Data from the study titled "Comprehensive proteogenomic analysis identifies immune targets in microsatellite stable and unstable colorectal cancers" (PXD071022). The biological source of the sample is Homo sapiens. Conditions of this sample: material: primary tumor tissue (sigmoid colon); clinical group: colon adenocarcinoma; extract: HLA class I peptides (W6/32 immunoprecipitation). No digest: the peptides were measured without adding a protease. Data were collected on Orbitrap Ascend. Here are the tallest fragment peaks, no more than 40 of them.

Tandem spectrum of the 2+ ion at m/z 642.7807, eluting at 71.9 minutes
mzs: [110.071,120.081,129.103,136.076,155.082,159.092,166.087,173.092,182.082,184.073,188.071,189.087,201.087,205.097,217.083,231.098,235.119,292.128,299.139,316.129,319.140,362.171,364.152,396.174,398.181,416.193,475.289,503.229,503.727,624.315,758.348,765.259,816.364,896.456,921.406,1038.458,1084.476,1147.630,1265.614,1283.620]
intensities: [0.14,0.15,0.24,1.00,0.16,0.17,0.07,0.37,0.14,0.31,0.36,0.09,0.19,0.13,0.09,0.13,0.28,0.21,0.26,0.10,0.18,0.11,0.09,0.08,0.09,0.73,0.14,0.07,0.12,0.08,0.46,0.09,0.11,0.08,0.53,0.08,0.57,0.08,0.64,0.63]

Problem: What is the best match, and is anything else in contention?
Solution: AEYYDNLPHY (99%)

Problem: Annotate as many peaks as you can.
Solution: 110.071 (immonium H); 136.076 (immonium Y); 173.092 (a2); 182.082 (y1); 201.087 (b2); 235.119 (internal-PH); 319.140 (y2); 364.152 (b3); 398.181 (y3-H2O); 416.193 (y3); 758.348 (y6); 921.406 (y7); 1084.476 (y8)

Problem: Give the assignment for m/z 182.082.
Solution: It is y1 at m/z 182.082: the last residue (Y), charge 1+.